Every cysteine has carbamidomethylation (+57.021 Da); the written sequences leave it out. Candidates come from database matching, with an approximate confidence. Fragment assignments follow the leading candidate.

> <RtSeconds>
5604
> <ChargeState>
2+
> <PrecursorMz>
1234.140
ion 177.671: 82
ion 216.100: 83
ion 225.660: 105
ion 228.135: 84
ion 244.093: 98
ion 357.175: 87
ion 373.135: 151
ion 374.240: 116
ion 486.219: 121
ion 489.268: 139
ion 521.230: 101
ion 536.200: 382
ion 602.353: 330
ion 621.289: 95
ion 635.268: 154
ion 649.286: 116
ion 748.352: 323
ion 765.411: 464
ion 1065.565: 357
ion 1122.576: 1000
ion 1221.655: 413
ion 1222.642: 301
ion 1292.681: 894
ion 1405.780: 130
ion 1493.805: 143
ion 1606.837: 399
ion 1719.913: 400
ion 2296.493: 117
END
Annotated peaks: 374.240 y3 +NIK, 489.268 y4 +D, 602.353 y5 +L, 765.411 y6 +Y, 1065.565 y10, 1122.576 y11 +G, 1221.655 y12 +V, 1292.681 y13 +A, 1405.780 y14 +I, 1606.837 y16 +NS, 1719.913 y17 +I, 228.135 b2 +IN, 357.175 b3 +E, 486.219 b4 +E, 649.286 b5 +Y, 748.352 b6 +V, 621.289 a5, 216.100 internal NE-CO, 244.093 internal NE, 373.135 internal NEE, 536.200 internal NEEY
Peptide: INEEYVINSIAVGGGSVYLDNIK
Estimated probability: 99%
Other contenders: n/a
Mods: none; Elemental formula: C110H175N27O37; Calculated monoisotopic mass: 2466.2642 Da; Share of listed intensity explained: 86%; Bond coverage: 15 of 22; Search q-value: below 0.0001; Source protein: Uncharacterized protein (LOC101244265, A0A3Q7FP19); Position in protein: 42-64; Species: Solanum lycopersicum; Observed mass: 2466.265 Da

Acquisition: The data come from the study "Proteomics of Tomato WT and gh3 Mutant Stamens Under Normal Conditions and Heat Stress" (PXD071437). The sample was sourced from Solanum lycopersicum. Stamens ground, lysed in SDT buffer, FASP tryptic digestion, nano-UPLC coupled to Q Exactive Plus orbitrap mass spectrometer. The proteins had been digested by trypsin.